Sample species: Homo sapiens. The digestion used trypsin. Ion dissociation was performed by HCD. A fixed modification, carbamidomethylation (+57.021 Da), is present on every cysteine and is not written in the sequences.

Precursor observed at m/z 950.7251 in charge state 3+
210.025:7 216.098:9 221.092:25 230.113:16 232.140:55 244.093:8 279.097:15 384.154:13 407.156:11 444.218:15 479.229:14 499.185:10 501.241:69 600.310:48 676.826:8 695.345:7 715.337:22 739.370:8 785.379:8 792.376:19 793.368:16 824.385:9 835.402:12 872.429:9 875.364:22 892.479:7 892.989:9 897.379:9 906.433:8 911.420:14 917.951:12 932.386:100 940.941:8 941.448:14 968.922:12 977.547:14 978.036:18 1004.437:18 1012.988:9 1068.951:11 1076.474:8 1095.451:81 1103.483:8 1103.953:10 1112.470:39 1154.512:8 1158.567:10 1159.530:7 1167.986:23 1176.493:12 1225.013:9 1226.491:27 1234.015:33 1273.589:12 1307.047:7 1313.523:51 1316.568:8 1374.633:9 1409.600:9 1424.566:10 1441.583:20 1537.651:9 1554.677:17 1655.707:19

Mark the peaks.
- 232.140: y2
- 444.218: y4
- 501.241: y5
- 600.310: y6
- 715.337: y7
- 875.364: y8
- 932.386: y9
- 1095.451: y10
- 1226.491: y11
- 1313.523: y12
- 1441.583: y13
- 1554.677: y14
- 1655.707: y15
- 968.922: y18 2+
- 1004.437: y19 2+
- 1068.951: y20 2+
- 1112.470: y21 2+
- 1176.493: y22 2+
- 1234.015: y23 2+
- 221.092: b2
- 384.154: b3
- 499.185: b4
- 1409.600: b13
- 1537.651: b14
- 1424.566: y13-NH3
- 1103.953: y21-NH3 2+
- 1167.986: y22-NH3 2+
- 1225.013: y23-H2O 2+
- 216.098: QS internal
- 244.093: N[Deamidated]Q internal
- 279.097: YN[Deamidated] internal
- 407.156: YN[Deamidated]Q internal

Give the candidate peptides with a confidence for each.
GYYN[Deamidated]QSEAGSHTLQSMYGCDVGPDGR
Match probability: 98%
Alternative assignments: none